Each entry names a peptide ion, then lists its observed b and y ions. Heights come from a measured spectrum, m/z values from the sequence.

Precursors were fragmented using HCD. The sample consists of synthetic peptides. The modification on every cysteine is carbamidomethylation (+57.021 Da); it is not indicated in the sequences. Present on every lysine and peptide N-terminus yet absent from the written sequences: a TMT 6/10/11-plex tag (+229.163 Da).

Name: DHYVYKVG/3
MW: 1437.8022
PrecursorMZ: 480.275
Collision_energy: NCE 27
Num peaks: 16
175.108 8 y2
241.632 11 b2++
323.163 100 b3++
345.197 5 b1
348.218 3 y4++
372.698 66 b4++
454.229 14 b5++
479.284 2 y6++
482.256 95 b2
532.366 42 y3
632.858 17 b6++
645.319 34 b3
695.429 97 y4
744.388 12 b4
794.497 23 y5
957.561 2 y6

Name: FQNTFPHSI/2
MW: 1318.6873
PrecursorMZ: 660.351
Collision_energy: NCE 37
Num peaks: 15
110.071 27 Imm-H
132.102 2 y1
219.134 5 y2
356.193 25 y3
377.239 20 b1
453.246 25 y4
505.297 25 b2
551.288 11 b7++
594.804 7 b8++
600.314 1 y5
619.340 40 b3
701.362 1 y6
720.388 100 b4
867.456 83 b5
964.509 1 b6

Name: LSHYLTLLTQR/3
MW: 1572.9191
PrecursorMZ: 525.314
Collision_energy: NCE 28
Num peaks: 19
175.119 10 y1
284.176 43 b3++
303.178 3 y2
343.254 4 b1
365.708 100 b4++
404.225 23 y3
422.250 64 b5++
430.286 5 b2
472.774 39 b6++
504.298 2 y8++
517.309 51 y4
529.316 14 b7++
567.345 70 b3
585.858 5 b8++
630.393 28 y5
730.409 7 b4
731.441 74 y6
844.525 30 y7
1007.588 5 y8

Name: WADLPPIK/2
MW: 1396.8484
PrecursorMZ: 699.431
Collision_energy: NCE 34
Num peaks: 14
342.236 3 y4++
376.276 20 y1
416.250 19 b1
487.287 10 b2
489.360 2 y2
586.413 17 y3
602.314 92 b3
683.465 100 y4
715.398 55 b4
796.549 40 y5
812.450 5 b5
911.576 6 y6
982.613 9 y7
1022.587 3 b7

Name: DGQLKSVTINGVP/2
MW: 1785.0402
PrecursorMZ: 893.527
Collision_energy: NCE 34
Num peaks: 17
116.071 6 y1
215.139 2 y2
345.197 11 b1
402.219 1 b2
544.329 12 b6++
593.863 22 b7++
643.361 2 b4
644.387 47 b8++
700.929 28 b9++
757.951 42 b10++
786.461 100 b11++
835.996 45 b12++
1000.619 3 b5
1087.651 1 b6
1186.720 3 b7
1287.767 3 b8
1400.851 2 b9

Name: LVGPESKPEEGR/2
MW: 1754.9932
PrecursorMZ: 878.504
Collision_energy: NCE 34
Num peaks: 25
175.119 15 y1
232.140 30 y2
343.254 100 b1
361.183 24 y3
442.323 67 b2
499.344 28 b3
516.288 6 y7++
585.368 9 b7++
587.278 30 y5
629.335 7 y9++
657.846 15 y10++
707.380 23 y11++
725.440 16 b5
762.937 9 b10++
791.448 8 b11++
812.472 5 b6
944.536 5 y6
1031.568 25 y7
1169.729 12 b7
1257.664 24 y9
1314.685 55 y10
1395.825 5 b9
1413.754 40 y11
1524.867 7 b10
1581.889 6 b11

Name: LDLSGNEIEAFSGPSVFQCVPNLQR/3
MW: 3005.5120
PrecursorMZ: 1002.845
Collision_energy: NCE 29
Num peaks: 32
175.119 9 y1
303.178 9 y2
343.254 6 b1
416.262 3 y3
458.281 7 b2
530.305 2 y4
571.365 6 b3
627.357 100 y5
658.397 7 b4
715.419 5 b5
722.872 11 y12++
726.426 15 y6
751.383 5 y13++
829.462 12 b6
886.456 26 y7
958.504 55 b7
1014.515 23 y8
1071.588 24 b8
1161.583 53 y9
1200.631 30 b9
1260.652 7 y10
1271.668 39 b10
1347.684 5 y11
1418.736 27 b11
1444.737 29 y12
1501.758 19 y13
1505.769 15 b12
1562.790 15 b13
1588.790 21 y14
1735.858 4 y15
1806.896 2 y16
1845.943 3 b16

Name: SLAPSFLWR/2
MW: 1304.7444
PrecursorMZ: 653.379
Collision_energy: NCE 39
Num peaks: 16
175.119 100 y1
317.202 60 b1
361.198 12 y2
430.286 43 b2
474.282 4 y3
501.323 62 b3
598.376 2 b4
621.351 3 y4
685.408 21 b5
708.383 2 y5
805.436 22 y6
832.477 29 b6
876.473 13 y7
945.561 18 b7
989.557 10 y8
1131.640 4 b8

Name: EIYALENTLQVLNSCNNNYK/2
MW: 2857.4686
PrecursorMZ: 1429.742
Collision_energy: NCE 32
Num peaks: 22
359.213 53 b1
376.276 63 y1
472.297 45 b2
539.339 30 y2
635.360 65 b3
653.382 18 y3
706.397 100 b4
767.425 29 y4
819.481 65 b5
881.468 21 y5
948.524 69 b6
1041.499 27 y6
1062.567 37 b7
1128.531 49 y7
1163.615 40 b8
1242.573 50 y8
1276.699 25 b9
1355.657 59 y9
1404.757 37 b10
1454.726 26 y10
1503.826 21 b11
1582.785 14 y11

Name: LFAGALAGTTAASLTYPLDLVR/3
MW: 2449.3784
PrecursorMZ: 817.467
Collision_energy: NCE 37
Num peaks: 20
175.119 37 y1
343.254 22 b1
387.271 32 y3
490.323 22 b2
502.298 6 y4
561.360 12 b3
618.381 22 b4
689.418 100 b5
712.435 76 y6
802.502 76 b6
873.540 63 b7
875.499 57 y7
930.561 32 b8
976.546 83 y8
1031.609 17 b9
1089.630 26 y9
1176.662 50 y10
1203.693 7 b11
1247.699 31 y11
1318.737 16 y12

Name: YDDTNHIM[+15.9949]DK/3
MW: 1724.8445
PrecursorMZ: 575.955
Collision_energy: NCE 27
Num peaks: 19
319.673 2 y3++
376.215 14 y4++
376.276 13 y1
444.744 20 y5++
488.222 100 b6++
491.303 18 y2
508.260 5 b2
544.764 46 b7++
552.289 29 y7++
609.803 9 y8++
618.282 15 b8++
623.287 23 b3
638.338 54 y3
667.316 2 y9++
675.795 5 b9++
724.335 2 b4
751.422 14 y4
838.378 28 b5
975.437 7 b6

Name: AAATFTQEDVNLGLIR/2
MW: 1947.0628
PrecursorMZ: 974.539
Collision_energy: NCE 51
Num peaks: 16
175.119 53 y1
288.203 6 y2
301.207 100 b1
372.244 82 b2
401.287 3 y3
443.282 59 b3
458.309 6 y4
544.329 48 b4
571.393 4 y5
685.436 2 y6
691.398 16 b5
784.504 8 y7
792.445 5 b6
899.531 1 y8
920.504 2 b7
1164.573 2 b9